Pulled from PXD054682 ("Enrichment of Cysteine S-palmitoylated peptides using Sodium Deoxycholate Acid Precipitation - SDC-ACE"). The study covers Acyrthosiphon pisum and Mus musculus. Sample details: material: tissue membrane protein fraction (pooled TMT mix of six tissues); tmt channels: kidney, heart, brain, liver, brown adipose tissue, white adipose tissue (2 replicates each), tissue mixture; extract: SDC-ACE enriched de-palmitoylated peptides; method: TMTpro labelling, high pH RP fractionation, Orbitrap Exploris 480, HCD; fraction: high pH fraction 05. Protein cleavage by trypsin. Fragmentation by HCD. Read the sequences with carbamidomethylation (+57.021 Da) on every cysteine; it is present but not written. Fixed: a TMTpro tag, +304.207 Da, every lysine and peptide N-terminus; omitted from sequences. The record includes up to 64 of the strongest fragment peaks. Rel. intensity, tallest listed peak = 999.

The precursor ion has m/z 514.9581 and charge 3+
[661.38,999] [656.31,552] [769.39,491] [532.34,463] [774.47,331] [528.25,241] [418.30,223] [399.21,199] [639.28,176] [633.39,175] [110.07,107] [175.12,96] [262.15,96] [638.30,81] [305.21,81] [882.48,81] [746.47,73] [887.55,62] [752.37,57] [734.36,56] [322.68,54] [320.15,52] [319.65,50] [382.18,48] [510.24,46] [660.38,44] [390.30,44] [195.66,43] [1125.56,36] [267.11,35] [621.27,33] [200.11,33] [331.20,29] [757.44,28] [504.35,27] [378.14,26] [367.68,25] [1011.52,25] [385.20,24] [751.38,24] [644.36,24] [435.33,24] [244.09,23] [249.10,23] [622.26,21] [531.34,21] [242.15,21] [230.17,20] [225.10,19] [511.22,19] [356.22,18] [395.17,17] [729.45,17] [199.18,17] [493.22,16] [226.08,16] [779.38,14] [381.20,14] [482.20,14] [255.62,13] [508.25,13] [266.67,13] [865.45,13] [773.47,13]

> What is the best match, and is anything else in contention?
1) LNELLQEHSR [secure]

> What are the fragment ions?
  661.38 b(3)
  656.31 y(5)
  769.39 y(6)
  532.34 b(2)
  774.47 b(4)
  528.25 y(4)
  418.30 b(1)
  399.21 y(3)
  639.28 y(5)-NH3
  633.39 a(3)
  110.07 immonium H
  175.12 y(1)
  262.15 y(2)
  638.30 y(5)-H2O
  305.21 intact tag
  882.48 y(7)
  746.47 a(4)
  887.55 b(5)
  752.37 y(6)-NH3
  320.15 y(5)-NH3²⁺
  319.65 y(5)-H2O²⁺
  382.18 y(3)-NH3
  510.24 y(4)-H2O
  390.30 a(1)
  1125.56 y(9)
  267.11 int. EH
  200.11 y(3)²⁺
  757.44 b(4)-NH3
  504.35 a(2)
  1011.52 y(8)
  385.20 y(6)²⁺
  751.38 y(6)-H2O
  644.36 b(3)-NH3
  244.09 int. NE
  249.10 int. EH-H2O
  242.15 int. LQ
  225.10 int. HS
  511.22 y(4)-NH3
  395.17 int. QEH
  226.08 int. NE-H2O
  381.20 y(3)-H2O
  482.20 int. QEHS
  255.62 y(4)-H2O²⁺
  508.25 int. LQEH
  865.45 y(7)-NH3